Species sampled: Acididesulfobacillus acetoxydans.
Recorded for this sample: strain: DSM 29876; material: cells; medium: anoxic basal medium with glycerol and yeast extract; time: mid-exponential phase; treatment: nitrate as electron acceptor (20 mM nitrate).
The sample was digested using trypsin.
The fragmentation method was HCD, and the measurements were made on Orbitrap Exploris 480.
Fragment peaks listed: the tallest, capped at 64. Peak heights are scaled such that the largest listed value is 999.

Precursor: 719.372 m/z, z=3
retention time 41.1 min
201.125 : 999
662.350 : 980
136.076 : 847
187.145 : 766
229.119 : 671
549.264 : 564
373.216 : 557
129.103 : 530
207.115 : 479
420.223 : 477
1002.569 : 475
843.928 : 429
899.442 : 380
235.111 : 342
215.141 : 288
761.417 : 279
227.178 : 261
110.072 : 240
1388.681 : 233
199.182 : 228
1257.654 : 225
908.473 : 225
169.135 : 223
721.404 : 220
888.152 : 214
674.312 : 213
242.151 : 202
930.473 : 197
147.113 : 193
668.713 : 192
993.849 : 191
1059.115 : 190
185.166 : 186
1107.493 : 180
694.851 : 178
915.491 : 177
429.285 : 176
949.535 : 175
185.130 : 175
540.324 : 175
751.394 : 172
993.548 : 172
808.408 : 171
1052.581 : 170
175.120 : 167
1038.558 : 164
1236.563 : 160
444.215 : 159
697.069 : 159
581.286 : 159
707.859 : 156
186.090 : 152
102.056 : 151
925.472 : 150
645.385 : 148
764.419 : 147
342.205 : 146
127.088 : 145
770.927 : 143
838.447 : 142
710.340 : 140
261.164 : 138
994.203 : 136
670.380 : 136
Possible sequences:
#1 DLLQANIMDIVNKAEDPEK	fairly high
PTMs: none
Formula: C92H154N24O33S
Theoretical neutral mass: 2155.0831 Da
Share of listed intensity explained: 32%
Cleavages seen: 10 of 18
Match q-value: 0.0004
Taxon: Acididesulfobacillus acetoxydans
Precursor neutral mass: 2155.094 Da
Marked peaks: 147.113 y1; 373.216 y3; 930.473 y8; 1257.654 y11; 1388.681 y12; 694.851 y12 2+; 751.394 y13 2+; 808.408 y14 2+; 843.928 y15 2+; 229.119 b2; 342.205 b3; 129.103 y1-H2O; 899.442 y16-NH3 2+; 761.417 b14-H2O 2+; 201.125 a2; 444.215 internal KAED; 102.056 imm(E)
Probable second peptide in the scan: ILAEKDPAKLPWKELGVDIVIESTGR [z=4] - 175.120 y1; 227.178 b2; 420.223 y4; 549.264 y5; 662.350 y6; 670.380 b6